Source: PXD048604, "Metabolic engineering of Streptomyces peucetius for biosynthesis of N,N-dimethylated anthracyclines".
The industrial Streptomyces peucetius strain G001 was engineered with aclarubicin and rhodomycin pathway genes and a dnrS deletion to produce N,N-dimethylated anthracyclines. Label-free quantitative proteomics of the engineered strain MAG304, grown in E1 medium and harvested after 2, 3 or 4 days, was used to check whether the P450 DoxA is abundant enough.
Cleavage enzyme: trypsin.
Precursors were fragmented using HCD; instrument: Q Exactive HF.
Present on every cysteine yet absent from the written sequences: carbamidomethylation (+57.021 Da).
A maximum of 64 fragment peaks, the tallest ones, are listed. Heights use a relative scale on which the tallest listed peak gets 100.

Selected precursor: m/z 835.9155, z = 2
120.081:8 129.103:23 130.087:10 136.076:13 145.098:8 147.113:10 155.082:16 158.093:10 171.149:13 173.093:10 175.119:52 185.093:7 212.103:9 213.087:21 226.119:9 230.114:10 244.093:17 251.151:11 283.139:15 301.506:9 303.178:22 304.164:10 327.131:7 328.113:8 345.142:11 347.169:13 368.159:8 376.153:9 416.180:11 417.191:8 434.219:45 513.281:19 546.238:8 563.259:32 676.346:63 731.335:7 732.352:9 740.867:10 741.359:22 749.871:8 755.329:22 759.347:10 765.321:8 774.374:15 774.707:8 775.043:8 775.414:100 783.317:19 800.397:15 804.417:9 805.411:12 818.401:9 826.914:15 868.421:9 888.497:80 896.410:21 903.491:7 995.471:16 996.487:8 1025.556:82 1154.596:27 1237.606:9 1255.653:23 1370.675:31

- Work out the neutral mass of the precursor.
  The value is 1669.816 Da, the product of (m/z − 1.00728) and 2.

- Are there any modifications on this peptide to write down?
  Nope.

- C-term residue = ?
  R, that is, arginine.

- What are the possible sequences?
  ATQDTEHLVLEMGAR
Confidence in the match: almost certain, 99%

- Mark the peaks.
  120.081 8 ?
129.103 23 ?
130.087 10 ?
136.076 13 ?
145.098 8 a2
147.113 10 ?
155.082 16 b2-H2O
158.093 10 y1-NH3
171.149 13 ?
173.093 10 b2
175.119 52 y1
185.093 7 ?
212.103 9 int. TQ-H2O
213.087 21 ?
226.119 9 ?
230.114 10 int. TQ
244.093 17 int. QD
251.151 11 int. HL
283.139 15 b3-H2O
301.506 9 ?
303.178 22 y3
304.164 10 ?
327.131 7 int. TQD-H2O
328.113 8 ?
345.142 11 int. TQD
347.169 13 ?
368.159 8 int. TEH
376.153 9 ?
416.180 11 b4
417.191 8 y4-NH3
434.219 45 y4
513.281 19 y9²⁺
546.238 8 y5-NH3
563.259 32 y5
676.346 63 y6
731.335 7 ?
732.352 9 ?
740.867 10 y13-H2O²⁺
741.359 22 y13-NH3²⁺
749.871 8 y13²⁺
755.329 22 a7
759.347 10 ?
765.321 8 b7-H2O
774.374 15 ?
774.707 8 ?
775.043 8 ?
775.414 100 y7
783.317 19 b7
800.397 15 y14²⁺
804.417 9 ?
805.411 12 ?
818.401 9 ?
826.914 15 precursor-H2O²⁺
868.421 9 a8
888.497 80 y8
896.410 21 b8
903.491 7 ?
995.471 16 b9
996.487 8 ?
1025.556 82 y9
1154.596 27 y10
1237.606 9 b11
1255.653 23 y11
1370.675 31 y12

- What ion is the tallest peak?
  For m/z 775.414, the assignment is y7: the last 7 residues (VLEMGAR), charge 1+.

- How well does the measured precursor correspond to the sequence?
  Theory gives m/z 835.9120; the error is then +4.2 ppm.